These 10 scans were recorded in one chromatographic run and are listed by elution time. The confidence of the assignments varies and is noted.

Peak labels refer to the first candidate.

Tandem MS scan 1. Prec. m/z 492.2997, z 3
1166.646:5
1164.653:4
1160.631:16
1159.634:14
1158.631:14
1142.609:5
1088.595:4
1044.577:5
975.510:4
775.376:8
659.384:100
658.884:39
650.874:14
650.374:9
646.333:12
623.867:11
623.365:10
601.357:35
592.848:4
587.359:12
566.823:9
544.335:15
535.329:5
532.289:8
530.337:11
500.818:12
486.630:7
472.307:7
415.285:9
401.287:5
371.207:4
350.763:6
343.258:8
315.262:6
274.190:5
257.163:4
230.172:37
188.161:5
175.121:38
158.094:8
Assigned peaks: 175.121 = y1 | 274.190 = y2 | 532.289 = y5 | 646.333 = y6 | 775.376 = y7 | 566.823 = y8++ | 343.258 = b1 | 350.763 = b2++ | 415.285 = b3++ | 472.307 = b4++ | 500.818 = b5++ | 544.335 = b6++ | 601.357 = b7++ | 158.094 = y1-NH3 | 257.163 = y2-NH3 | 371.207 = y3-NH3 | 535.329 = b6-H2O++ | 592.848 = b7-NH3++ | 315.262 = a1 | 486.630 = prec-NH3+++ | 230.172 = intact tag
Peptide call: [TMT6plex]-LK[TMT6plex]ENGSNVR, probability 99%
Formula: C57[13C]8H113N17[15N]2O19; Backbone bonds with an ion: 8 of 8

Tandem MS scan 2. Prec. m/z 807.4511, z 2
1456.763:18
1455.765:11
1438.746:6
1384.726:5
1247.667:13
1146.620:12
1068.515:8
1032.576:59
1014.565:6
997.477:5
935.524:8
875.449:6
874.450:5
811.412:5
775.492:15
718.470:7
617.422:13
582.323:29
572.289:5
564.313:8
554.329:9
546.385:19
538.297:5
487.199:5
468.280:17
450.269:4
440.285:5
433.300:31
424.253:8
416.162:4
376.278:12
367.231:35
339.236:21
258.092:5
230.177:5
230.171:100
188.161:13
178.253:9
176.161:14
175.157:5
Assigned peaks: 376.278 = y1 | 433.300 = y2 | 546.385 = y3 | 617.422 = y4 | 718.470 = y5 | 775.492 = y6 | 935.524 = y7 | 1032.576 = y8 | 1146.620 = y9 | 1247.667 = y10 | 367.231 = b1 | 468.280 = b2 | 582.323 = b3 | 997.477 = b7 | 1068.515 = b8 | 1014.565 = y8-H2O | 450.269 = b2-H2O | 564.313 = b3-H2O | 339.236 = a1 | 440.285 = a2 | 554.329 = a3 | 258.092 = int PC[Carbamidomethyl] | 416.162 = int PC[Carbamidomethyl]GT | 487.199 = int PC[Carbamidomethyl]GTA | 230.171 = intact tag
Peptide call: [TMT6plex]-HTNPC[Carbamidomethyl]GTALGK[TMT6plex], probability 99%
Formula: C63[13C]8H118N18[15N]2O20S; Backbone bonds with an ion: 10 of 10

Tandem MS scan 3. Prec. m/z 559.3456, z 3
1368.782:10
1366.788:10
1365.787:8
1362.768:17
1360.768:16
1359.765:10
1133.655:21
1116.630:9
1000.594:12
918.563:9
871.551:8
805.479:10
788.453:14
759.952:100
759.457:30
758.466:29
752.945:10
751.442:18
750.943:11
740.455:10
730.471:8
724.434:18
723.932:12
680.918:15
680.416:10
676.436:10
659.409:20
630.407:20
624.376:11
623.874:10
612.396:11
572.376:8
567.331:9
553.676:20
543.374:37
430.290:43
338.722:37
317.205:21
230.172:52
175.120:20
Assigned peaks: 175.120 = y1 | 676.436 = y4 | 338.722 = y4++ | 805.479 = y5 | 918.563 = y6 | 1133.655 = y8 | 567.331 = y8++ | 623.874 = y9++ | 680.416 = y10++ | 317.205 = b1 | 430.290 = b2 | 543.374 = b3 | 630.407 = b4 | 758.466 = b5 | 871.551 = b6 | 1000.594 = b7 | 572.376 = y3-NH3 | 659.409 = y4-NH3 | 788.453 = y5-NH3 | 1116.630 = y8-NH3 | 612.396 = b4-H2O | 740.455 = b5-H2O | 730.471 = a5 | 230.172 = intact tag | 624.376 = y9++ isotope | 680.918 = y10++ isotope
Peptide call: [TMT6plex]-SLISQLESGK[TMT6plex]R, probability 99%
Formula: C67[13C]8H132N18[15N]2O22; Backbone bonds with an ion: 8 of 10

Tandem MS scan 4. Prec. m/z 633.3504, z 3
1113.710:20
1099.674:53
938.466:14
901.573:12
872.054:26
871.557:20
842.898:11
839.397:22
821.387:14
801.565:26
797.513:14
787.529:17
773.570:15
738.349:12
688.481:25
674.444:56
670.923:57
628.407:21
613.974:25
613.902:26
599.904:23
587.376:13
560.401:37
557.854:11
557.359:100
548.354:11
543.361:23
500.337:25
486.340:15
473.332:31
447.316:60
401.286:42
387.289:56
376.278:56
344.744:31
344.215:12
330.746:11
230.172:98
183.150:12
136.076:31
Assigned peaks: 376.278 = y1 | 473.332 = y2 | 587.376 = y3 | 797.513 = y5 | 738.349 = b4 | 839.397 = b5 | 938.466 = b6 | 821.387 = b5-H2O | 136.076 = immonium Y | 230.172 = intact tag
Peptide call: [TMT6plex]-QC[Carbamidomethyl]GYTVYPINPK[TMT6plex], probability 99%
Formula: C81[13C]8H138N18[15N]2O23S; Backbone bonds with an ion: 7 of 11

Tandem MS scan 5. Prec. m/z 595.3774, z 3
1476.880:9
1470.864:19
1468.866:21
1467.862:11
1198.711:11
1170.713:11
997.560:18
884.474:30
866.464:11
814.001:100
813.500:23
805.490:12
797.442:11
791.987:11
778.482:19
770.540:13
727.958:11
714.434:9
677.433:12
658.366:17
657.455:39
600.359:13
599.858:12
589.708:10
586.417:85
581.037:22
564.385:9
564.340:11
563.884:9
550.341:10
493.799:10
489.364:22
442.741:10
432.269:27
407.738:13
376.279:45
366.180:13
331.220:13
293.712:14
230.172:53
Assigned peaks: 376.279 = y1 | 489.364 = y2 | 586.417 = y3 | 293.712 = y3++ | 657.455 = y4 | 770.540 = y5 | 563.884 = y8++ | 331.220 = b1 | 432.269 = b2 | 658.366 = b4 | 407.738 = b5++ | 564.340 = b8++ | 1198.711 = b9 | 599.858 = b9++ | 797.442 = b5-NH3 | 884.474 = b6-NH3 | 442.741 = b6-NH3++ | 997.560 = b7-NH3 | 1170.713 = a9 | 589.708 = prec-NH3+++ | 230.172 = intact tag | 564.385 = y8++ isotope | 600.359 = b9++ isotope
Peptide call: [TMT6plex]-TTPERSLLAPLK[TMT6plex], probability 99%
Formula: C75[13C]8H144N18[15N]2O22; Backbone bonds with an ion: 9 of 11

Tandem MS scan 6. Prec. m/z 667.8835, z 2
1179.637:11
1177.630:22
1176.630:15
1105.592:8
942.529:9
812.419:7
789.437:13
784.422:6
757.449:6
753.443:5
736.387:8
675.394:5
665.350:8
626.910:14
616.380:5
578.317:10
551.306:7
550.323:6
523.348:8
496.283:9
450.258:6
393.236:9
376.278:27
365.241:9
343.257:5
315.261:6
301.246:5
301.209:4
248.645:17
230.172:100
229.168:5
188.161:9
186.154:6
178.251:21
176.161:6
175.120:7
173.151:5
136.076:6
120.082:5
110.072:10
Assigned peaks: 376.278 = y1 | 523.348 = y2 | 757.449 = y4 | 942.529 = y6 | 393.236 = b1 | 450.258 = b2 | 578.317 = b3 | 665.350 = b4 | 812.419 = b5 | 365.241 = a1 | 550.323 = a3 | 784.422 = a5 | 120.082 = immonium F | 136.076 = immonium Y | 230.172 = intact tag
Peptide call: [TMT6plex]-YGQSFFK[TMT6plex], probability 99%
Formula: C59[13C]8H97N11[15N]2O15; Backbone bonds with an ion: 6 of 6

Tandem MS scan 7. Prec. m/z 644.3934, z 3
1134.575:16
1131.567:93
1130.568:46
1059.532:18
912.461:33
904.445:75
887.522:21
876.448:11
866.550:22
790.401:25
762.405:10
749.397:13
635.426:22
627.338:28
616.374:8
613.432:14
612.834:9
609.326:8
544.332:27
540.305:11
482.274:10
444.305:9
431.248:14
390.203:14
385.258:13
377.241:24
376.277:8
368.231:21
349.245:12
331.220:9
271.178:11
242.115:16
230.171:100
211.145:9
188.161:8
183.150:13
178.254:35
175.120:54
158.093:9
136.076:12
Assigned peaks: 175.120 = y1 | 390.203 = b1 | 616.374 = b3 | 158.093 = y1-NH3 | 230.171 = intact tag
Peptide call: [TMT6plex]-C[Carbamidomethyl]ILGIK[TMT6plex]GESVAIGR, probability 60%

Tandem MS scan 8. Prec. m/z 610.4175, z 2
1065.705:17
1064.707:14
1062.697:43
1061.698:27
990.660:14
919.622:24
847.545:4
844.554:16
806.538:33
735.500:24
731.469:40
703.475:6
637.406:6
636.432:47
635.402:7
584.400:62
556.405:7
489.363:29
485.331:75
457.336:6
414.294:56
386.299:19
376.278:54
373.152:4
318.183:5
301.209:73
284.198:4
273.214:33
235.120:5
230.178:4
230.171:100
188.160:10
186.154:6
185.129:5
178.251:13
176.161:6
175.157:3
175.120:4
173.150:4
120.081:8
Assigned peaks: 376.278 = y1 | 489.363 = y2 | 636.432 = y3 | 735.500 = y4 | 806.538 = y5 | 919.622 = y6 | 301.209 = b1 | 414.294 = b2 | 485.331 = b3 | 584.400 = b4 | 731.469 = b5 | 844.554 = b6 | 273.214 = a1 | 386.299 = a2 | 457.336 = a3 | 556.405 = a4 | 703.475 = a5 | 185.129 = int IA | 284.198 = int IAV | 318.183 = int AVF | 120.081 = immonium F | 230.171 = intact tag
Peptide call: [TMT6plex]-AIAVFIK[TMT6plex], probability 99%
Formula: C54[13C]8H104N10[15N]2O12; Backbone bonds with an ion: 6 of 6

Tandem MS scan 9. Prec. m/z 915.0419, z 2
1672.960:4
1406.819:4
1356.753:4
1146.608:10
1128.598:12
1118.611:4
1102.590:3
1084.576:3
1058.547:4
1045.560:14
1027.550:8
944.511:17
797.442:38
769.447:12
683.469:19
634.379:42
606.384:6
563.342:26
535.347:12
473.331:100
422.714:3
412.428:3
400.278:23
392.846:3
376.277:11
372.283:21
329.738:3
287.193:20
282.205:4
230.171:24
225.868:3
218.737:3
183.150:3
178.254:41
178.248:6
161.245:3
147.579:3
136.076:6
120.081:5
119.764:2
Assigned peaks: 376.277 = y1 | 473.331 = y2 | 683.469 = y4 | 287.193 = b1 | 400.278 = b2 | 563.342 = b3 | 634.379 = b4 | 797.442 = b5 | 944.511 = b6 | 1045.560 = b7 | 1146.608 = b8 | 1356.753 = b10 | 1027.550 = b7-H2O | 1128.598 = b8-H2O | 372.283 = a2 | 535.347 = a3 | 606.384 = a4 | 769.447 = a5 | 1118.611 = a8 | 120.081 = immonium F | 136.076 = immonium Y | 230.171 = intact tag
Peptide call: [TMT6plex]-GIYAYFTTPIPK[TMT6plex], probability 99%
Formula: C84[13C]8H139N15[15N]2O21; Backbone bonds with an ion: 10 of 11

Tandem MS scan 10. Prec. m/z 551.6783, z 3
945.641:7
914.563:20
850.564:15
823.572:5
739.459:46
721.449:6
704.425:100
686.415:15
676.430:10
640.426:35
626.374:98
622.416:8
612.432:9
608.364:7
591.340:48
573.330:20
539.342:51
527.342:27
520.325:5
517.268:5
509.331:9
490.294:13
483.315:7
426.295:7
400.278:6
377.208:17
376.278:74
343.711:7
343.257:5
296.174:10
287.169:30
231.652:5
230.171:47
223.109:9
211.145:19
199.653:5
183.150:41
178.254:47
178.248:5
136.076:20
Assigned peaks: 376.278 = y1 | 539.342 = y2 | 626.374 = y3 | 739.459 = y4 | 377.208 = b1 | 490.294 = b2 | 591.340 = b3 | 704.425 = b4 | 914.563 = b6 | 608.364 = y3-H2O | 721.449 = y4-H2O | 426.295 = b2-CH4SO | 527.342 = b3-CH4SO | 573.330 = b3-H2O | 640.426 = b4-CH4SO | 686.415 = b4-H2O | 850.564 = b6-CH4SO | 676.430 = a4 | 183.150 = int LP-CO | 211.145 = int LP | 136.076 = immonium Y | 230.171 = intact tag
Peptide call: [TMT6plex]-M[Oxidation]ITLPILSYK[TMT6plex], probability 99%
Formula: C72[13C]8H135N13[15N]2O19S; Backbone bonds with an ion: 8 of 9

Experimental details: Biological source: Desulfitobacterium hafniense DCB-2. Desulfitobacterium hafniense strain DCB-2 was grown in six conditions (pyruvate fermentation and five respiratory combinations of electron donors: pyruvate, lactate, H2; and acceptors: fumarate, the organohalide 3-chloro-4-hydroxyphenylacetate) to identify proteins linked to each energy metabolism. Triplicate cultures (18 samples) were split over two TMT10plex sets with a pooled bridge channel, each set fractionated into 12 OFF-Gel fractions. The sample: strain: DCB-2; material: cells; extract: OFF-Gel peptide fraction; fraction: 12. The protein sample was treated with trypsin for digestion. Fragment spectra were generated by HCD and measured on Orbitrap Fusion Lumos.